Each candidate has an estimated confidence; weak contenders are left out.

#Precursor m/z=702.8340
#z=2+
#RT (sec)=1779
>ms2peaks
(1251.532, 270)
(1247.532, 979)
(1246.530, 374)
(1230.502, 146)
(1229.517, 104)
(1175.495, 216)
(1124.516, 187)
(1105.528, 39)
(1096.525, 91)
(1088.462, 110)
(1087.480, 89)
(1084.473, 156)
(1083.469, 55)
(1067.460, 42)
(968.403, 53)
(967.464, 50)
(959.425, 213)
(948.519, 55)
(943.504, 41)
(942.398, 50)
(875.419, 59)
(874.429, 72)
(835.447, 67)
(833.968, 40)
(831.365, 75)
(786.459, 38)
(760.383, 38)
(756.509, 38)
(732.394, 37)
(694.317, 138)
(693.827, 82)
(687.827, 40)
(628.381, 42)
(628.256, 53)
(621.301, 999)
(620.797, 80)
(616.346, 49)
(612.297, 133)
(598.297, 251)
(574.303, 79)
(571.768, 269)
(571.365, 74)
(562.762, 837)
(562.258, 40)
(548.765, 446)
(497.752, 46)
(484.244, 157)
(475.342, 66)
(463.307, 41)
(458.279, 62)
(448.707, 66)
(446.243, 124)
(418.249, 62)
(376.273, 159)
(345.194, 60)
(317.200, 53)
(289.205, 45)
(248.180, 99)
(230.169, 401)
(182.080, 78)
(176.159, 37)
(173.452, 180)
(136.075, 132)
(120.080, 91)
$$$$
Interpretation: [TMT6plex]-SEQWNVEVY with a sodium ion in place of a proton (+21.982 Da); the site is not settled (0.90)
Neutral mass: 1403.653 Da
Matched peaks:
* 182.08 = y1 +Y
* 831.37 = y6
* 959.43 = y7 +Q
* 1088.46 = y8 +E
* 317.20 = b1 +[TMT6plex]-S
* 446.24 = b2 +E
* 574.30 = b3 +Q
* 760.38 = b4 +W
* 874.43 = b5 +N
* 1124.52 = b7 +VE[Cation:Na]
* 628.26 = y5-NH3
* 942.40 = y7-NH3
* 289.21 = a1
* 418.25 = a2
* 1096.53 = a7
* 693.83 = precursor-H2O 2+
* 694.32 = precursor-NH3 2+
* 136.08 = imm Y
* 230.17 = whole tag

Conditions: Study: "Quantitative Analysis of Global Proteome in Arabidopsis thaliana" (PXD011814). The sample was taken from Arabidopsis thaliana. Sample details: material: seedling. Peptides were generated by digestion with trypsin. The measurements used Q Exactive as the mass spectrometer and HCD for fragmentation.